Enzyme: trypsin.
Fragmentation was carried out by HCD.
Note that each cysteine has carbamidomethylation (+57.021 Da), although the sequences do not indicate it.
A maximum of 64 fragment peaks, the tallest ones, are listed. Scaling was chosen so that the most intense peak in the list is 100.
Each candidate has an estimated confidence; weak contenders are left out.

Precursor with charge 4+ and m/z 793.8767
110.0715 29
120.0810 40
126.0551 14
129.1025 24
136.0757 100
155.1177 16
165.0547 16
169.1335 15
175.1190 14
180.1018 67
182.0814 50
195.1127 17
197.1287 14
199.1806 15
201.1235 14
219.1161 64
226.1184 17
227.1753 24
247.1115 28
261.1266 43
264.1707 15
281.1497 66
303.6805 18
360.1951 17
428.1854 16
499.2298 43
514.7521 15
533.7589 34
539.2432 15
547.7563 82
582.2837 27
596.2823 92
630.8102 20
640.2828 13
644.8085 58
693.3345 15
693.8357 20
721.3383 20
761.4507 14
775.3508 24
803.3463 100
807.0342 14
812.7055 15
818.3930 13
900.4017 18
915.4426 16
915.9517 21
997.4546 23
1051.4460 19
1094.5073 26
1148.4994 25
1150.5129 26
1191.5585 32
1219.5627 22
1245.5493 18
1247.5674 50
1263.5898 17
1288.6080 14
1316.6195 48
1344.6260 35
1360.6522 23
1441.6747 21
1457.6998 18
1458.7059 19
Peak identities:
182.08: y1
281.15: y2
428.19: y3
803.35: b7
900.40: b8
997.45: b9
499.23: b9++
1094.51: b10
547.76: b10++
1191.56: b11
596.28: b11++
1288.61: b12
644.81: b12++
693.33: b13++
812.71: b23+++
1316.62: b25++
539.24: b10-NH3++
775.35: a7
169.13: int(PV-CO)
195.11: int(PP)
197.13: int(PV)
219.12: int(M[+15.9949]V-CO)
226.12: int(PQ)
247.11: int(M[+15.9949]V)
261.13: int(LM[+15.9949])
360.20: int(VLM[+15.9949])
110.07: imm(H)
136.08: imm(Y)
693.84: b13++ isotope
Peptide candidates:
  YGPQYGHPPPPPPPPEYGPHADSPVLM[+15.9949]VY (confidence 0.90)
Modifications: oxidation on M27
Molecular formula: C150H206N34O41S
Calculated mass: 3171.4800 Da
Precursor mass error: -0.7 ppm
Matched intensity: 59%
Bonds covered: 12 of 28
Protein: Heterogeneous nuclear ribonucleoprotein L (HNRNPL, P14866)
Location: 359-387
Species: Homo sapiens
Specificity: one end was not made by the enzyme